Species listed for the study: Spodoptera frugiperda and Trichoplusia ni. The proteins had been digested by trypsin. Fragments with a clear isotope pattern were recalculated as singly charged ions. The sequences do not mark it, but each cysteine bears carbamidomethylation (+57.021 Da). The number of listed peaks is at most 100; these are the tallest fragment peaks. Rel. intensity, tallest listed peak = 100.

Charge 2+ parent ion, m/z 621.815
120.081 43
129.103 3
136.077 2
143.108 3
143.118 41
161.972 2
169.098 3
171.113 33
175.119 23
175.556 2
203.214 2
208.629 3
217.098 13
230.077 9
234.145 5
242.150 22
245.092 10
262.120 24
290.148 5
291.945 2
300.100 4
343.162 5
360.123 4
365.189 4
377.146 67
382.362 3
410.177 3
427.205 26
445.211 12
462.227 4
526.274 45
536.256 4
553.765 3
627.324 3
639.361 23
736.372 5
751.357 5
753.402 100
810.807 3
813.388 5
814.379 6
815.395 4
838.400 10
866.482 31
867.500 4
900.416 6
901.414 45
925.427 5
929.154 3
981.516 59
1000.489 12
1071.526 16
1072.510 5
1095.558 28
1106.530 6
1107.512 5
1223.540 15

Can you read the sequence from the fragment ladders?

The precursor ion (m/z 621.815, charge 2+) has a neutral mass of 1241.615 Da.

Starting from water plus a proton (19.018), the y series reads from the C-terminus:
y1 175.119: +156.101 = R
y2 290.148: +115.029 = D
y3 427.205: +137.057 = H
y4 526.274: +99.069 = V
y5 639.361: +113.087 = L/I
y6 753.402: +114.041 = N
y7 866.482: +113.080 = L/I
y8 981.516: +115.034 = D
y9 1095.558: +114.042 = N
MH+ exceeds the last y ion by 147.06, corresponding to F

Reading the b ions from the N-terminus, with a proton (1.007) as the start:
b2 262.120: +261.113 = maybe F + N; order not shown
b3 377.146: +115.026 = D

Sequence matched: FNDINIVHDR (theoretical mass 1241.615 Da). These steps cannot tell L from I.

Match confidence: very high, 99%
Ions assigned: 753.402 y(6); 377.146 b(3); 981.516 y(8); 526.274 y(4); 120.081 immonium F; 866.482 y(7); 1095.558 y(9); 427.205 y(3); 262.120 b(2); 175.119 y(1); 639.361 y(5); 245.092 b(2)-NH3; 230.077 int. ND; 343.162 int. NDI; 290.148 y(2); 736.372 y(6)-NH3; 360.123 b(3)-NH3; 410.177 y(3)-NH3